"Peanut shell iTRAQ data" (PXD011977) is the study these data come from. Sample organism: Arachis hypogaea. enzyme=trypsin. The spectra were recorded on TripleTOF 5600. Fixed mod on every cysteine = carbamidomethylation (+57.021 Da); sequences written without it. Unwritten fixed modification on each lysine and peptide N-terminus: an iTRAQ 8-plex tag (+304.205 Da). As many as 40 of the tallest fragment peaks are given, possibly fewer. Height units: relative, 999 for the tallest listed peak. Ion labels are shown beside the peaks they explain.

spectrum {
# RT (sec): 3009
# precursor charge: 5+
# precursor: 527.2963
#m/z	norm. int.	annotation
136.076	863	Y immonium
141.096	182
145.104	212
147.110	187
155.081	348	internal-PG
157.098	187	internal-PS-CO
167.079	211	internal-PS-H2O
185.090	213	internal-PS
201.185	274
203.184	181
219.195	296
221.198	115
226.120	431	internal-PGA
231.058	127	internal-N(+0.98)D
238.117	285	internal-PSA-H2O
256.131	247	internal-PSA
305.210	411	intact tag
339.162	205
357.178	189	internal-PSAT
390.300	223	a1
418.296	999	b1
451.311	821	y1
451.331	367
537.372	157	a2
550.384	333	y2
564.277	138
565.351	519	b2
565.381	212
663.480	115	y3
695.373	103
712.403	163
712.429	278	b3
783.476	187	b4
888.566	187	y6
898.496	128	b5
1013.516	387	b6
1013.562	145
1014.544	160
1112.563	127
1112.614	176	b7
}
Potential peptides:
  IFFAN(+0.98)DVYLPSATPGALVK (confident, 98%)
PTMs: deamidation on N5
Monoisotopic mass: 2631.4773 Da
Error: -12.2 ppm
Explained intensity: 72%
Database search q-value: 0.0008
Neutral mass: 2631.445 Da
Residues the ladder does not order: Y8-T13, P14-A16